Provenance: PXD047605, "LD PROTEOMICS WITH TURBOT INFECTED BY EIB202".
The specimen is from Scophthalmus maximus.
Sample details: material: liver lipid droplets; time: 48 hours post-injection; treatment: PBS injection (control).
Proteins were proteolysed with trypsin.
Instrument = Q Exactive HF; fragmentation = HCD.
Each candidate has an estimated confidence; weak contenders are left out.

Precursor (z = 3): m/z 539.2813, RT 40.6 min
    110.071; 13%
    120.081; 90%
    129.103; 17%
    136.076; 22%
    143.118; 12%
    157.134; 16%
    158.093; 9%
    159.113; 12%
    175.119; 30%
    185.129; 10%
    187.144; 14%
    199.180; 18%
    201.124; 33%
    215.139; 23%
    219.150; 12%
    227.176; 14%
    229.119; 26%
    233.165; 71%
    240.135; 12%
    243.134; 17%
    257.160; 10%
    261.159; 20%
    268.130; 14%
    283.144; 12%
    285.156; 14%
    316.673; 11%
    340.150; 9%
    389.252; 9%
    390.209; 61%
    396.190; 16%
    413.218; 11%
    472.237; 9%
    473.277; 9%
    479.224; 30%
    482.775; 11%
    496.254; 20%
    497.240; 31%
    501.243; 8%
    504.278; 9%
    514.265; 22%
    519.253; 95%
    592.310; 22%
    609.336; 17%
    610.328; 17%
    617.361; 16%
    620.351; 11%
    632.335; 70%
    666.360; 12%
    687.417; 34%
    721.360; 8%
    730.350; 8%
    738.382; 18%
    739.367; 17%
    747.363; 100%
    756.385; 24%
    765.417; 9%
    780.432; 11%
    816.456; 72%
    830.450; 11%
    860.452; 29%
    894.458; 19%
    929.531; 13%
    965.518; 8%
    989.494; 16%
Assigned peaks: 175.119 (y_1 +R) | 390.209 (y_3 +SQ) | 519.253 (y_4 +E) | 632.335 (y_5 +L) | 316.673 (y_5^2) | 747.363 (y_6 +D) | 860.452 (y_7 +I) | 989.494 (y_8 +E) | 285.156 (b_2 +(cam)-QV) | 413.218 (b_3 +Q) | 514.265 (b_4 +T) | 756.385 (b_6 +LE) | 501.243 (y_4-H2O) | 730.350 (y_6-NH3) | 268.130 (b_2-NH3) | 396.190 (b_3-NH3) | 496.254 (b_4-H2O) | 497.240 (b_4-NH3) | 609.336 (b_5-H2O) | 610.328 (b_5-NH3) | 738.382 (b_6-H2O) | 739.367 (b_6-NH3) | 158.093 (a_1) | 257.160 (a_2) | 187.144 (internal-TL-CO) | 201.124 (internal-ID-CO) | 215.139 (internal-TL) | 229.119 (internal-ID) | 243.134 (internal-LE) | 472.237 (internal-QTLE)
ID: (cam)-QVQTLEIDLESQR, low
Measured neutral mass: 1614.822 Da